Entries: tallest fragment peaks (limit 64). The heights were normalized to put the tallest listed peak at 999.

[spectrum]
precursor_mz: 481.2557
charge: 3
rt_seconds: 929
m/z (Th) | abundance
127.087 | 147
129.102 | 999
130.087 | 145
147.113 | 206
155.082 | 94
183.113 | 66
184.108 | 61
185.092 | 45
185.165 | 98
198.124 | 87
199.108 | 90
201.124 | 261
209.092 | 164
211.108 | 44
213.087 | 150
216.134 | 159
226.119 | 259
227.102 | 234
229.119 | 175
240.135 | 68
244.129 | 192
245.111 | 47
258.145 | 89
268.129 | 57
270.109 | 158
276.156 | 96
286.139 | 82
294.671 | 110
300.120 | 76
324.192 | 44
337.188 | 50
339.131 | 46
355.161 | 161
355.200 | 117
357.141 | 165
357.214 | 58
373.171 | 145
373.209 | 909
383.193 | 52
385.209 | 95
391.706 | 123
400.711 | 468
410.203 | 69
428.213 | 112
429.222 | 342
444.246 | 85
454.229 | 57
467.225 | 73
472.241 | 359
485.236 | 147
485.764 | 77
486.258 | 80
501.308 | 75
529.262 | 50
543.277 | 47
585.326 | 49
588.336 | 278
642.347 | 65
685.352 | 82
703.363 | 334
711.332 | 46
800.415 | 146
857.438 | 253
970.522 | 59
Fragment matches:
127.087 → internal GP-CO
129.102 → y1-H2O
130.087 → y1-NH3
147.113 → y1
155.082 → internal GP
185.092 → internal PD-CO
201.124 → internal EV-CO
211.108 → internal EV-H2O
213.087 → internal PD
216.134 → a2
226.119 → b2-H2O
227.102 → b2-NH3
229.119 → internal EV
244.129 → b2
258.145 → y2-H2O
270.109 → internal GPD
276.156 → y2
294.671 → y5++
300.120 → internal PDS
355.161 → b3-H2O
355.200 → y3-H2O
357.141 → internal GPDS
357.214 → internal KEV
373.171 → b3
373.209 → y3
383.193 → internal LGPD
391.706 → y7-H2O++
400.711 → y7++
428.213 → internal PDSK
429.222 → y8++
444.246 → a4
454.229 → b4-H2O
472.241 → b4
485.764 → y9++
501.308 → y4
585.326 → b5
588.336 → y5
642.347 → b6
685.352 → y6-H2O
703.363 → y6
800.415 → y7
857.438 → y8
970.522 → y9
Call: DKEVLGPDSKPEK, near certain
Calculated mass: 1440.7460 Da; Error: -0.5 ppm; Intensity explained: 84%; Order not shown by the fragments: D1-K2

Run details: Recorded for this sample: run type: standard. Dissociation method: HCD. These are synthetic peptides, not a digest.